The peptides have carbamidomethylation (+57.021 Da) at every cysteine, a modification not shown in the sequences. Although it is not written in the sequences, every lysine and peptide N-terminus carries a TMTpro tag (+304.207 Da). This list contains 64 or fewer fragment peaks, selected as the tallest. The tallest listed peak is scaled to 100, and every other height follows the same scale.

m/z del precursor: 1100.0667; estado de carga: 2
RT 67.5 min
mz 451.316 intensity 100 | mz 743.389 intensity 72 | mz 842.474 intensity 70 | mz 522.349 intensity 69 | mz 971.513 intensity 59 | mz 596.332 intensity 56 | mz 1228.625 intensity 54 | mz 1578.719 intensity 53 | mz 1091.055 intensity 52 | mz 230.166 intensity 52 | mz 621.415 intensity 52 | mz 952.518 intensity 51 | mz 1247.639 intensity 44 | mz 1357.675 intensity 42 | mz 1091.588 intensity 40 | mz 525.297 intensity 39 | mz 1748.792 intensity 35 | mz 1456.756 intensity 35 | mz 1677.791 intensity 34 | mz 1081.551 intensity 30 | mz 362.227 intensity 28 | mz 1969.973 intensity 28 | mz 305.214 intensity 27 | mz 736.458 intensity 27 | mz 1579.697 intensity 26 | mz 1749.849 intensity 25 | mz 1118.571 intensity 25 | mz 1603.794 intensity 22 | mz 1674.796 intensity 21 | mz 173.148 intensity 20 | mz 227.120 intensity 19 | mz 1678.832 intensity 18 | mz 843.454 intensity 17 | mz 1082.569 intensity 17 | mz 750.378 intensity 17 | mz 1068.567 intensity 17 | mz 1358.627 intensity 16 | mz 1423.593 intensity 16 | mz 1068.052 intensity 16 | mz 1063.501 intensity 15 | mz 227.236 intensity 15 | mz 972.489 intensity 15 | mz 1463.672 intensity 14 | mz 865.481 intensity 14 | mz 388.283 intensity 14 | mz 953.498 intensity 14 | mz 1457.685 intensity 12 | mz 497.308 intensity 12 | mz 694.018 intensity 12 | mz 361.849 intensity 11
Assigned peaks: 451.316 (y1), 522.349 (y2), 621.415 (y3), 736.458 (y4), 865.481 (y5), 952.518 (y6), 1081.551 (y7), 1228.625 (y8), 1357.675 (y9), 1456.756 (y10), 1603.794 (y11), 362.227 (b1), 525.297 (b2), 596.332 (b3), 743.389 (b4), 842.474 (b5), 971.513 (b6), 1118.571 (b7), 1247.639 (b8), 1463.672 (b10), 1578.719 (b11), 1677.791 (b12), 1748.792 (b13), 953.498 (b6-H2O), 497.308 (a2), 1091.055 (prec-H2O^2+), 305.214 (tag ion)
Best match: GYAFVEFESEDVAK
Reliability: very high, 99%
Formula: C89[13C]14H153N17[15N]4O31; Calculated monoisotopic mass: 2198.1392 Da; Precursor error: -9.3 ppm; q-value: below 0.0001; Protein's organism: Homo sapiens; Observed mass: 2198.119 Da; Order not fixed by the main ion series: none

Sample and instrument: The study's record names Homo sapiens and Bos taurus. Tryptic digests labelled with TMTpro, quenched/treated with Tris, hydroxylamine or methylamine (or methanol, ammonium hydroxide for protein mix, 3 h); channels pooled and phosphopeptides enriched with magnetic Zr IMAC beads; LC-MS/MS on Orbitrap Ascend. Conditions of this sample: strain: Expi293; material: cell line tryptic peptides; treatment: Tris quench. Enzymatic digestion was performed using trypsin. Instrument used: Orbitrap Ascend. Fragmentation used: HCD.